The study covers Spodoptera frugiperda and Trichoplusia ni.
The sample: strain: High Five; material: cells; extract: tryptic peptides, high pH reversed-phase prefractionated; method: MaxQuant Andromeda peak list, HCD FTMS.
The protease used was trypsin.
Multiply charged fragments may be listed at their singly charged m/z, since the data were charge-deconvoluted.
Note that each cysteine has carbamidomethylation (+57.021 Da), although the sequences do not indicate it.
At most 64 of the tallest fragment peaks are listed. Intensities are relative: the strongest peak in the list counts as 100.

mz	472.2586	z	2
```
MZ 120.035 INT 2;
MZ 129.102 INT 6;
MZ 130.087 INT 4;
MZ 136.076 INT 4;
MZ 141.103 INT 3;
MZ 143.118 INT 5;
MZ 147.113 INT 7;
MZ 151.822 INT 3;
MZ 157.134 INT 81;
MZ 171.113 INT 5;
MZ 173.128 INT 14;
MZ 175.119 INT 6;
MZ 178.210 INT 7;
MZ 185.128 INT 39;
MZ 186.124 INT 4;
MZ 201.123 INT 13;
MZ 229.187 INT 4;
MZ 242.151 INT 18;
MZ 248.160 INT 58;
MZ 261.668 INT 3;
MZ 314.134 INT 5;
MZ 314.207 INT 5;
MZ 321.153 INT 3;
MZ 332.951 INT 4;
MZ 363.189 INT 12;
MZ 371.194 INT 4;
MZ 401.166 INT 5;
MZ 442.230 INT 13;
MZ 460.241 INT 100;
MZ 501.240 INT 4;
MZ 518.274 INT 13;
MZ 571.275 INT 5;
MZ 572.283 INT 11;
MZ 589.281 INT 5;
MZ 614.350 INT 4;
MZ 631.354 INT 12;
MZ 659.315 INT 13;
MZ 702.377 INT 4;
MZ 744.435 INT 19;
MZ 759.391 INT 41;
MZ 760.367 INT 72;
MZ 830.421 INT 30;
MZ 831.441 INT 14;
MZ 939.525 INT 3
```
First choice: LAGLEPN[+0.9840]TK - very high
Modifications: deamidation on N7; Precursor error: +0.5 ppm; Bond coverage: 8 of 8; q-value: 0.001; Neutral mass: 942.503 Da
Marked peaks: y4 (460.241), a2 (157.134), y2 (248.160), y7 (759.391), b2 (185.128), y8 (830.421), b3 (242.151), y4-H2O (442.230), y3 (363.189), y1 (147.113), y1-H2O (129.102), y5-H2O (571.275), int. GL-CO (143.118), y5 (589.281), int. PN[+0.9840]T (314.134), int. GL (171.113), y7-H2O++ (371.194), y6 (702.377), y1-NH3 (130.087)